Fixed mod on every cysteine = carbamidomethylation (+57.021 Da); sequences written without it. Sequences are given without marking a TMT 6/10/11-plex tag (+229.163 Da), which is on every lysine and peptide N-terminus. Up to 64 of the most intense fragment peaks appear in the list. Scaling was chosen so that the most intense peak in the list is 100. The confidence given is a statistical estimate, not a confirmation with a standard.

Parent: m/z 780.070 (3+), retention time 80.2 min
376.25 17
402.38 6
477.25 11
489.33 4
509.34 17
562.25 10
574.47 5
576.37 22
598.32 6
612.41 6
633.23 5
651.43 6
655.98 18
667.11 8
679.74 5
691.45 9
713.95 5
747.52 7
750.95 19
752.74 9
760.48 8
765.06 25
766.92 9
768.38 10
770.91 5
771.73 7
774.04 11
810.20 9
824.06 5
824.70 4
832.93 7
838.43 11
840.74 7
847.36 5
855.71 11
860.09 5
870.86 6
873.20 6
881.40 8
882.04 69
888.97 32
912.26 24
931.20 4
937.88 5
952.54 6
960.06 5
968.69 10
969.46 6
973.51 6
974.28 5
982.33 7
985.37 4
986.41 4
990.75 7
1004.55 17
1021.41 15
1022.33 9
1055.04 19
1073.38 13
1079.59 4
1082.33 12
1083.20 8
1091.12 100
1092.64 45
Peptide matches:
1. TACPGPFLQYNFDVTK + a sodium ion in place of a proton (+21.982 Da) (site open)	90%
Peak annotations: 882.04 = b13^2; 888.97 = y13^2; 576.37 = y3; 1004.55 = y15^2; 376.25 = y1; 1073.38 = b8; 477.25 = y2; 774.04 = parent-H2O^3; 562.25 = b3; 633.23 = y8^2

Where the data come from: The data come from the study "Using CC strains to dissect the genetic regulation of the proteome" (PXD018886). The specimen is from Mus musculus. Recorded for this sample: material: liver; strain: Collaborative Cross inbred strains (mixed); mixed: 10 Collaborative Cross mice of both sexes plus pooled reference channel. The digest was prepared with trypsin. Spectra were acquired by CID fragmentation; the instrument was Orbitrap Fusion Lumos. Fragment tolerance: 0.5 m/z.